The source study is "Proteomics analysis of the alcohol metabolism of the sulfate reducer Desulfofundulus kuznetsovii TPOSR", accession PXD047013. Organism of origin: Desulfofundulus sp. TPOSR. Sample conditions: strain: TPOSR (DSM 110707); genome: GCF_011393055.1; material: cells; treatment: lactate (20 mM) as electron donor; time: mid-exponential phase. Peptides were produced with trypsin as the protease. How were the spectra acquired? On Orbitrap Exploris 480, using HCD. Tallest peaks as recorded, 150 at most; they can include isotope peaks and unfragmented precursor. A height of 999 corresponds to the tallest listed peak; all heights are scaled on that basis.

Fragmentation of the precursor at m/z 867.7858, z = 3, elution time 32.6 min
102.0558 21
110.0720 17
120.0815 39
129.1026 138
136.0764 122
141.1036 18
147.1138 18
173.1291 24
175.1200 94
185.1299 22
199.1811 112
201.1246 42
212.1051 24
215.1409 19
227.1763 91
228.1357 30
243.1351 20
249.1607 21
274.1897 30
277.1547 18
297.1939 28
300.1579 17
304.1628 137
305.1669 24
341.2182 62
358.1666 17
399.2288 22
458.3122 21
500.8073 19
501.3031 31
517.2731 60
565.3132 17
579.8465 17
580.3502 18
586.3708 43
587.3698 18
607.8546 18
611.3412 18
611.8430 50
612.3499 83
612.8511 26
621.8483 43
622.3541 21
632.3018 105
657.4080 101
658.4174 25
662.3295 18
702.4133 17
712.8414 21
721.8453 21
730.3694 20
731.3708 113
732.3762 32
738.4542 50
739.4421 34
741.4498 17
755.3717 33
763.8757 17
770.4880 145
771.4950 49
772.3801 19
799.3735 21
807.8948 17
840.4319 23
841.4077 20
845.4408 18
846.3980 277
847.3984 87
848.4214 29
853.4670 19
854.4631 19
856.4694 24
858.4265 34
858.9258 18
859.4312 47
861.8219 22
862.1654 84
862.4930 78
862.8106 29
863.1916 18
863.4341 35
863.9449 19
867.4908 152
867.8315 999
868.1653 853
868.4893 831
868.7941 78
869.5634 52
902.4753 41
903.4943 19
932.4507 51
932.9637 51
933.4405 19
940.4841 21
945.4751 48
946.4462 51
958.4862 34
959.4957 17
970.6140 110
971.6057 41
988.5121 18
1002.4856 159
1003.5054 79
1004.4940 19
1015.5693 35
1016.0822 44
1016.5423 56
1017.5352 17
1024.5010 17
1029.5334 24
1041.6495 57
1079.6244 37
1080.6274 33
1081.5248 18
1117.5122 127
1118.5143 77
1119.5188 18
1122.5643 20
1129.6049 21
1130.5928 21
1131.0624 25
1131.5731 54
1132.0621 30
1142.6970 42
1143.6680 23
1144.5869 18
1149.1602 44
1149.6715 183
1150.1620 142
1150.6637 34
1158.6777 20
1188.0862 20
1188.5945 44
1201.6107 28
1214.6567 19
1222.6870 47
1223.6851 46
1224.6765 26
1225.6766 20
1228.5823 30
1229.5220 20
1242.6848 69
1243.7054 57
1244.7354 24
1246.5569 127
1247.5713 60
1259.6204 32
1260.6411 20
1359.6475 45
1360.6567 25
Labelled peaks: 175.1200 -> y1 +R, 274.1897 -> y2 +V, 517.2731 -> y4 +EN, 632.3018 -> y5 +D, 731.3708 -> y6 +V, 846.3980 -> y7 +D, 945.4751 -> y8 +V, 1002.4856 -> y9 +G, 1117.5122 -> y10 +D, 1246.5569 -> y11 +E, 1359.6475 -> y12 +I, 932.4507 -> y16^2+, 1131.0624 -> y20^2+, 1188.0862 -> y21^2+ +N, 227.1763 -> b2 +IL, 341.2182 -> b3 +N, 738.4542 -> b7, 1079.6244 -> b10 +PPF, 1242.6848 -> b11 +Y, 621.8483 -> b11^2+, 1229.5220 -> y11-17, 1122.5643 -> y20-17^2+, 199.1811 -> a2, 297.1939 -> int PAK, 102.0558 -> E immonium, 120.0815 -> F immonium, 136.0764 -> Y immonium, 622.3541 -> b11^2+ iso1, 732.3762 -> y6 iso1, 847.3984 -> y7 iso1, 1080.6274 -> b10 iso1, 1118.5143 -> y10 iso1, 1119.5188 -> y10 iso2, 1131.5731 -> y20^2+ iso1, 1188.5945 -> y21^2+ iso1, 1360.6567 -> y12 iso1
ID: ILNPAKTPPFYIEDGVDVDENVR
Assignment confidence: 99%
Modifications: none; Formula: C117H181N29O38; Calculated mass: 2600.3122 Da; Bonds covered: 15 of 22; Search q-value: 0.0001; From protein: Aspartate--tRNA(Asp/Asn) ligase (aspS, A0A1M6IE55); Position in protein: 110-132; Observed mass: 2600.336 Da; Order taken from the database: P4-T7, P8-F10, E20-N21
Looks chimeric with: EVATKTNDVAGDGTTTATVLAQAIVR/3 at m/z 868.13, with 300.1579 -> b3, 458.3122 -> y4, 586.3708 -> y5, 657.4080 -> y6, 770.4880 -> y7, 869.5634 -> y8, 958.4862 -> b9, 970.6140 -> y9, 1041.6495 -> y10, 1142.6970 -> y11